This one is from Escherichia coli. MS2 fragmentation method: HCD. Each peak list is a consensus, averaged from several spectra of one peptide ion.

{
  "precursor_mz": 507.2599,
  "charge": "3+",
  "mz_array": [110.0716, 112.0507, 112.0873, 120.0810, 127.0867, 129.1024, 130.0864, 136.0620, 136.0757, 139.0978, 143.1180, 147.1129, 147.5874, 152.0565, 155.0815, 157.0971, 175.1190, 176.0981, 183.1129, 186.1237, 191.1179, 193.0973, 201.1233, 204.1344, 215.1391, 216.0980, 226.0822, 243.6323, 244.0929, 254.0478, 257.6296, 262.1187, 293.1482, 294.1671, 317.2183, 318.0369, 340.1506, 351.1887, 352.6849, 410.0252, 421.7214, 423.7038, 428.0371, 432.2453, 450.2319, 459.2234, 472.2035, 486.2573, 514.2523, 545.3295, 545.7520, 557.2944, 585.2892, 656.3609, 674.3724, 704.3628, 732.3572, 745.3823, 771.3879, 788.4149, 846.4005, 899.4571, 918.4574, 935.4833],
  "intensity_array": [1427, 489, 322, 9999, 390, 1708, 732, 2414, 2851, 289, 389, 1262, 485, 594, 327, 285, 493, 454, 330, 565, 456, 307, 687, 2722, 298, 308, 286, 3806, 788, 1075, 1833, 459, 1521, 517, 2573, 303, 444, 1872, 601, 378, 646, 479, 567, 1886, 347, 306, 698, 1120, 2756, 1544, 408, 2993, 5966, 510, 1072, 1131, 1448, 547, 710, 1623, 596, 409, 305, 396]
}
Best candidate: RHGYAFNELDLGK
ID confidence: 99%
Formula: C68H102N20O20
Calculated monoisotopic mass: 1518.7579 Da
Intensity explained: 77%
Bond coverage: 11 of 12
Organism: Escherichia coli
Identified fragments: y1 (147.1129), y2 (204.1344), y3 (317.2183), y4 (432.2453), y5 (545.3295), y6 (674.3724), y7 (788.4149), y8 (935.4833), b2 (294.1671), b2++ (147.5874), b3 (351.1887), b3++ (176.0981), b4 (514.2523), b4++ (257.6296), b5 (585.2892), b5++ (293.1482), b6 (732.3572), b7 (846.4005), b7++ (423.7038), y1-H2O (129.1024), y1-NH3 (130.0864), y2-H2O (186.1237), y6-H2O (656.3609), y7-NH3 (771.3879), y8-NH3 (918.4574), a4 (486.2573), a5 (557.2944), a6 (704.3628), int NE-CO (216.0980), int NE-H2O (226.0822), int NE (244.0929), int FN (262.1187), int NELD (472.2035), immonium H (110.0716), immonium R-NH3 (112.0873), immonium F (120.0810), immonium Y (136.0757)